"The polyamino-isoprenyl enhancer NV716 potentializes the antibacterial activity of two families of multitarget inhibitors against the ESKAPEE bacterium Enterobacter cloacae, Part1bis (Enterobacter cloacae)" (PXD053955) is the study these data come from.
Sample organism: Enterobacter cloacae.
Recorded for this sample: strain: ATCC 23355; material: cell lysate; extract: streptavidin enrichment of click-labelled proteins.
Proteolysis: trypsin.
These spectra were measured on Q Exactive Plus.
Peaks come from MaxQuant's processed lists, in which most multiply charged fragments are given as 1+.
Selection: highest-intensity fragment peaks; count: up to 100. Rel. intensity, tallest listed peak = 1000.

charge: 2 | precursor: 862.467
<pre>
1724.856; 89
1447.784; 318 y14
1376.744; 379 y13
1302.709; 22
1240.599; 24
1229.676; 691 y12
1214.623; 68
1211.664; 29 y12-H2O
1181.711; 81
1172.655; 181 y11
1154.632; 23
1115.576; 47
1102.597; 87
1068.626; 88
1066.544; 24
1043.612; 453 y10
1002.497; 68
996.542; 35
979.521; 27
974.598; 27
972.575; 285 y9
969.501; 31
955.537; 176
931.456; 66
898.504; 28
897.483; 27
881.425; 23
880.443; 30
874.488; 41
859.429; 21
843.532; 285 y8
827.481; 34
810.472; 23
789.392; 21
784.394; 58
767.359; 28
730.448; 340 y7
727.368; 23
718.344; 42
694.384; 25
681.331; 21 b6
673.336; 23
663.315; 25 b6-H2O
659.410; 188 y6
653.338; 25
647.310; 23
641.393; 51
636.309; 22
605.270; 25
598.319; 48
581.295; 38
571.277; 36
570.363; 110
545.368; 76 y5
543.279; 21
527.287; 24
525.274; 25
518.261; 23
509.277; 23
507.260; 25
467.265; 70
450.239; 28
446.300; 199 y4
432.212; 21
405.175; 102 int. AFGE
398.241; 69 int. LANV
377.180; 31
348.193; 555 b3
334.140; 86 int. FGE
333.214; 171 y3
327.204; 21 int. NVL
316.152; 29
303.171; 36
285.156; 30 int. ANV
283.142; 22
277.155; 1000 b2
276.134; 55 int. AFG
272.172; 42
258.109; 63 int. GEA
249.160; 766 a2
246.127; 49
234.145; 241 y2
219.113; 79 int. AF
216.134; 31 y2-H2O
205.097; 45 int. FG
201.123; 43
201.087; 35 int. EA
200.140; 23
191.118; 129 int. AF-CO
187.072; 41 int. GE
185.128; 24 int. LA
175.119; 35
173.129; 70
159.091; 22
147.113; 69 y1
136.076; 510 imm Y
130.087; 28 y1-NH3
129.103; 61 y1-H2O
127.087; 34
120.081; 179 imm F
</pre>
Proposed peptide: YLAFGEAELANVLVSK
Estimated confidence: confident
PTMs: none; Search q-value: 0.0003; From protein: Aminopeptidase N (pepN, A0A7H8UIF1); Protein's organism: Enterobacter cloacae; Measured neutral mass: 1722.919 Da; Residues whose order the peaks leave open: Y1-L2